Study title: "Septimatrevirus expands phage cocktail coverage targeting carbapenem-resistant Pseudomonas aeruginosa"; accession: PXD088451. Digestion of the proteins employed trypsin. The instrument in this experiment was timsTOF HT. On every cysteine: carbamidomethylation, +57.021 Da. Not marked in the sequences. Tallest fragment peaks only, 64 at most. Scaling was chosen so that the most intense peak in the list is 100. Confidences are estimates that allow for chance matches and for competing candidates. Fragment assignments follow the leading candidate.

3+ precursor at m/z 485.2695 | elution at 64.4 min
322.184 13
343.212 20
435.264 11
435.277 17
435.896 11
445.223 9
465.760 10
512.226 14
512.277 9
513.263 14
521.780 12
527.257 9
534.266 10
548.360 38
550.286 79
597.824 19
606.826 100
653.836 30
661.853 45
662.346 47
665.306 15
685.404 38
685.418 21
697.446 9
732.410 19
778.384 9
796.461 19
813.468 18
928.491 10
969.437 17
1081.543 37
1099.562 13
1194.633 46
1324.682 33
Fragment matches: 606.826 -> y10^2, 550.286 -> y9^2, 662.346 -> y11-NH3^2, 1194.633 -> y10-H2O, 661.853 -> y11-H2O^2, 548.360 -> y4, 1081.543 -> y9-H2O, 685.418 -> y5, 343.212 -> y5^2, 796.461 -> y6-NH3, 597.824 -> y10-H2O^2, 813.468 -> y6, 435.277 -> y3, 513.263 -> y8-NH3^2, 1099.562 -> y9, 322.184 -> y2, 521.780 -> y8^2, 928.491 -> y7
Candidate: LQLGNDQHLLFR
Certainty: 99%
Molecular formula: C65H104N20O18 | Monoisotopic mass: 1452.7837 Da | Error: +2.0 ppm | Intensity explained: 69% | Measured neutral mass: 1452.787 Da | Residues whose order the peaks leave open: L1-Q2, F11-R12